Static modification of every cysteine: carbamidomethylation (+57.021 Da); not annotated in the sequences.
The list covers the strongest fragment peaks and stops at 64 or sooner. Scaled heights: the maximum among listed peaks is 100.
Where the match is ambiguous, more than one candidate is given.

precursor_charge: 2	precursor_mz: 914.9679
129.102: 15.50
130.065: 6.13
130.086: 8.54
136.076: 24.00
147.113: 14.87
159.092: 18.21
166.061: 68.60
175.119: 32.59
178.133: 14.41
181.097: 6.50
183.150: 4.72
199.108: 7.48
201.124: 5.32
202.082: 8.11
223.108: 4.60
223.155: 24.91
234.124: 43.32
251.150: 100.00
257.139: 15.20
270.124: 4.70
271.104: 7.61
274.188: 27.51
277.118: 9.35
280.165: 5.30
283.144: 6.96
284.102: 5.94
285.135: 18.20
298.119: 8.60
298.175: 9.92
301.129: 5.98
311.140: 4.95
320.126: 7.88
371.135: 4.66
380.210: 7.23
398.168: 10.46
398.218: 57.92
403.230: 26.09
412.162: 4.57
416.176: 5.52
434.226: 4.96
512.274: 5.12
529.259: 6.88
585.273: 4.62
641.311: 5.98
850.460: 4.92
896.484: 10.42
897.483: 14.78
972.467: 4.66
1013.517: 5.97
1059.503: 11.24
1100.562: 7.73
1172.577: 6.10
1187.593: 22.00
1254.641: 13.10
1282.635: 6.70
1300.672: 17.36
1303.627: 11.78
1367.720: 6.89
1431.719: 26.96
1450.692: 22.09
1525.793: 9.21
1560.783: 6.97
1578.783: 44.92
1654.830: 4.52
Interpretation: unassigned
Neutral mass: 1827.921 Da

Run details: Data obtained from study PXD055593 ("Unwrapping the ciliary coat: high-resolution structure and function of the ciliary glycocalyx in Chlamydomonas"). Taxon: Chlamydomonas reinhardtii. The study characterises the ciliary glycocalyx of Chlamydomonas reinhardtii, whose main component is the mucin-like glycoprotein FMG1B, using cryo-EM, cryo-ET and proteomics, and compares wild type with fmg1b and fmg1a-fmg1b mutants. The runs deposited here are in-source CID LC-MS/MS analyses of isolated cilia from the wild-type strain, used to identify N-glycosites of FMG1B. Experimental condition: strain: M32; genotype: wild type; material: isolated cilia. The peptides result from digestion with trypsin. The instrument in this experiment was Q Exactive HF; ions were fragmented by HCD.